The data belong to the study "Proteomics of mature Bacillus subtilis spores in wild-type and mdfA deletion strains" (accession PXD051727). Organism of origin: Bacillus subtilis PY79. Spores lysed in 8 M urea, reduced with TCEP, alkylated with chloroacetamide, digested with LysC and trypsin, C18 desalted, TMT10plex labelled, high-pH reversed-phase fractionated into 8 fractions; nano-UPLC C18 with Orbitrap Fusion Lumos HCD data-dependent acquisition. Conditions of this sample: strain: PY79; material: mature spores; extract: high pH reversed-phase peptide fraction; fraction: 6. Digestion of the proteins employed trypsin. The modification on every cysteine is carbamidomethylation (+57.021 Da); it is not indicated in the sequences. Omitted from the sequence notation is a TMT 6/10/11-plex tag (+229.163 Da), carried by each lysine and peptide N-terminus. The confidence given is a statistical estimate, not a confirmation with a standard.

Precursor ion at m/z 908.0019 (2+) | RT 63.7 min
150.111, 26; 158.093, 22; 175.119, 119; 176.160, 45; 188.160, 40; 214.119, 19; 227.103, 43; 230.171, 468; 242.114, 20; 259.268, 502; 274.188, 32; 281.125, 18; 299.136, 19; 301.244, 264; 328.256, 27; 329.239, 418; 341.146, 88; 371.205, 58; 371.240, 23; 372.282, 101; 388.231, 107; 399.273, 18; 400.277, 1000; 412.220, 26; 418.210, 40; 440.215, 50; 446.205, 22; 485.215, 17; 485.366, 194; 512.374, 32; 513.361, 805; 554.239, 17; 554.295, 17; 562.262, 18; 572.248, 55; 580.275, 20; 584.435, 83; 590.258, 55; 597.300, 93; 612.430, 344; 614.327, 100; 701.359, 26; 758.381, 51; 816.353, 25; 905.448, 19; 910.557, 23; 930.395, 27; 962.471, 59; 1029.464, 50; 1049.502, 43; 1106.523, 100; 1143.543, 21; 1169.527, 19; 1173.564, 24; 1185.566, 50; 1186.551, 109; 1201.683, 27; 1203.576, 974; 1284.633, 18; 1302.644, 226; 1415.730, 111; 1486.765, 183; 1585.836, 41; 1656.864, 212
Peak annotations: 158.09 y1-NH3, 175.12 y1, 214.12 int NV, 227.10 int PE, 230.17 tag ion, 242.11 int PGS, 274.19 y2, 299.14 int PGSG, 301.24 a1, 329.24 b1, 341.15 int PEN, 371.21 y3-NH3, 372.28 a2, 388.23 y3, 400.28 b2, 440.22 int PENV, 446.21 int PGSGF, 485.37 a3, 513.36 b3, 584.44 a4, 597.30 y5-NH3, 612.43 b4, 614.33 y5, 701.36 y6, 758.38 y7, 905.45 y8, 910.56 b8, 962.47 y9, 1049.50 y10, 1106.52 y11, 1185.57 y12-H2O, 1186.55 y12-NH3, 1201.68 b11, 1203.58 y12, 1284.63 y13-H2O, 1302.64 y13, 1415.73 y14, 1486.77 y15
Best hit: VAIVPGSGFGSPENVR
ID confidence: 99%
PTMs: only the fixed ones
Elemental formula: C78[13C]4H132N21[15N]O24
Calculated monoisotopic mass: 1813.9889 Da
Bonds covered: 14 of 15
From protein: Aspartate aminotransferase (aspB, P53001)
Location: 353-368
Measured neutral mass: 1813.989 Da
Order taken from the database: P12-E13